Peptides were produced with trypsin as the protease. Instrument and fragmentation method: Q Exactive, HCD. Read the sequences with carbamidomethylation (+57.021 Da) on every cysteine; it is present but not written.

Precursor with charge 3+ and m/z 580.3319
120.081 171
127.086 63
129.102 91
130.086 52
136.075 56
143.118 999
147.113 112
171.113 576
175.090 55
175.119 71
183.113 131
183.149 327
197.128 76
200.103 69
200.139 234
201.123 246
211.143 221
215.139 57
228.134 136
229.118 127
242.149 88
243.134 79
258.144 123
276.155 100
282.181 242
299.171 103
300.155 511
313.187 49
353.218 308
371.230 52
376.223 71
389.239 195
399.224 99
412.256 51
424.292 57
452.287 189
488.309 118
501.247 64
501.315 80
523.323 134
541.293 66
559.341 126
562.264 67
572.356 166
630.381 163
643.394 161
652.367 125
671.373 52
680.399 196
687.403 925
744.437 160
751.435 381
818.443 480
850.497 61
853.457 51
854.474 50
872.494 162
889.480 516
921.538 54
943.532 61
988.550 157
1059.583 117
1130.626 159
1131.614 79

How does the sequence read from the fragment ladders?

The neutral mass of the precursor (m/z 580.3319, 3+) is 1737.974 Da.

y series read C-terminus first; origin at water plus a proton (19.018):
y1 147.113: +128.095 = K
y2 276.155: +129.042 = E
y3 389.239: +113.084 = L/I
y4 488.309: +99.070 = V
y5 559.341: +71.032 = A
y6 630.381: +71.040 = A
y7 687.403: +57.022 = G
y8 818.443: +131.040 = M
y9 889.480: +71.037 = A
y10 988.550: +99.070 = V
y11 1059.583: +71.033 = A
y12 1130.626: +71.043 = A
Last y -> MH+ (whole peptide): 608.36 = a gap that this step does not resolve

Here is the b series, read from the N-terminus and starting from a proton (1.007):
b2 171.113: +170.106 = a gap consistent with A + V, or G + L/I
b3 300.155: +129.042 = E
b4 399.224: +99.069 = V
b ion 680.399: +281.175 = a gap that this step does not resolve
b ion 751.435: +71.036 = A
b ion 850.497: +99.062 = V
b ion 921.538: +71.041 = A

Joining the ladders at b 399.224 and y 1130.626: 210.14 = a gap consistent with L/I + P

Combined: (170.106 Da)EV(210.14 Da)AAVAMGAAVLEK. These steps give only the mass of each gap. Each L may be isoleucine.

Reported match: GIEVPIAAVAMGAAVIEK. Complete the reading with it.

- GI: calculated 170.106, observed 170.106
- PI: calculated 210.137, observed 210.14
The whole peptide comes to 1737.970 Da, against 1737.974 measured.

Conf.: high, 99%
Peak assignments: y1-H2O = 129.102 | y1-NH3 = 130.086 | a2 = 143.118 | y1 = 147.113 | b2 = 171.113 | PI-CO internal = 183.149 | VP internal = 197.128 | GAA internal = 200.103 | EV-CO internal = 201.123 | PI internal = 211.143 | IE-CO internal = 215.139 | EV internal = 229.118 | AAV internal = 242.149 | IE internal = 243.134 | y2-H2O = 258.144 | y2 = 276.155 | PIA internal = 282.181 | GAAV internal = 299.171 | b3 = 300.155 | AAVA internal = 313.187 | PIAA internal = 353.218 | y3-H2O = 371.230 | y3 = 389.239 | b4 = 399.224 | PIAAV internal = 452.287 | y4 = 488.309 | PIAAVA internal = 523.323 | y5 = 559.341 | y6 = 630.381 | b7 = 680.399 | y7 = 687.403 | b8 = 751.435 | y8 = 818.443 | b9 = 850.497 | y9 = 889.480 | b10 = 921.538 | y10 = 988.550 | y11 = 1059.583 | y12 = 1130.626